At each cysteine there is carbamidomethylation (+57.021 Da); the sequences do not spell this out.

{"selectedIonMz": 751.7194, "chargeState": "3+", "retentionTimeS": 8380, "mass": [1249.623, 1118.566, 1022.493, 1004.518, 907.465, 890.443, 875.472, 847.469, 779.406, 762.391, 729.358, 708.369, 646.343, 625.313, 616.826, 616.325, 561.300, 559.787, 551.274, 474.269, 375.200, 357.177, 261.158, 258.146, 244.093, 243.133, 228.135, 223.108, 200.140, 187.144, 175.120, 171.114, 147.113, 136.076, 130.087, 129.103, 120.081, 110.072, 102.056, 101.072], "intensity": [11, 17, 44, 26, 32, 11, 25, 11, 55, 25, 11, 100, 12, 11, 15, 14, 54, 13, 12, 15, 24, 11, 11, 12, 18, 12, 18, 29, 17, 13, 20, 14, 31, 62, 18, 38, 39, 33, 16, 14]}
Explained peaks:
175.120: y1
375.200: y3
474.269: y4
561.300: y5
708.369: y6
779.406: y7
907.465: y8
1022.493: y9
1249.623: y11
625.313: y11++
762.391: b6
875.472: b7
1004.518: b8
1118.566: b9
559.787: b9++
616.325: b10++
890.443: b15++
551.274: b9-NH3++
729.358: b12-NH3++
171.114: internal VA
200.140: internal NL-CO
228.135: internal NL
243.133: internal LE
244.093: internal EN
258.146: internal SVA
357.177: internal NLE
101.072: Imm-Q
102.056: Imm-E
120.081: Imm-F
136.076: Imm-Y
616.826: b10++ 13C
Assignment: VYRQTNLENLDQAFSVAER
Estimated confidence: very high, 99%
Other possibilities: nothing close
Modified residues: none; Calculated monoisotopic mass: 2252.1186 Da; Mass error: +7.9 ppm; Explained intensity: 80%; Backbone bonds with an ion: 12 of 18; Source protein: Plectin (PLEC, Q15149); Location: 347-365; Taxon: Homo sapiens; Observed mass: 2252.136 Da; Order not fixed by the main ion series: V1-N6, A17-E18

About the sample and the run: Taxonomy: Homo sapiens. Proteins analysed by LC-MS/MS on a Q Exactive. Conditions of this sample: method: Q Exactive, LC-MS/MS. Protein digestion was performed with trypsin. Precursors were fragmented using HCD.